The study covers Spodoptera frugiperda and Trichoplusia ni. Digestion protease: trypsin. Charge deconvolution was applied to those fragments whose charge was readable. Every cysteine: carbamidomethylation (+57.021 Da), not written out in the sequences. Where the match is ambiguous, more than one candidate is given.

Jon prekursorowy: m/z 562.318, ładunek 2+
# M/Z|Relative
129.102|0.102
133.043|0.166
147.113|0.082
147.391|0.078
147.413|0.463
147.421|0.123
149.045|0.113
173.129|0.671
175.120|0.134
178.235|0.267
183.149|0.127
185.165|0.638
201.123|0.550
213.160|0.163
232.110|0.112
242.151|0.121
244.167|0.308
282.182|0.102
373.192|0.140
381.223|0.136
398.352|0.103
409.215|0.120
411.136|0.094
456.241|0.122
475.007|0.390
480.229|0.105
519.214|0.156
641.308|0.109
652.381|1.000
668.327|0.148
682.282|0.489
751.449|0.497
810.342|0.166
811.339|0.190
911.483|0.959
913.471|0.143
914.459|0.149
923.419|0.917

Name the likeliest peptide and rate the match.
VLCVSALHPK (0.99)

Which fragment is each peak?
147.11 = y1+ | 244.17 = y2+ | 381.22 = y3+ | 652.38 = y6+ | 751.45 = y7+ | 911.48 = y8+ | 456.24 = y8++ | 213.16 = b2+ | 373.19 = b3+ | 129.10 = y1-H2O+ | 185.17 = a2+ | 133.04 = immonium C(cam)

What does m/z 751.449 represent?
m/z 751.449 = y7+; the last 7 residues (VSALHPK), charge 1+.

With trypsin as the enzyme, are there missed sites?
No missed cleavages.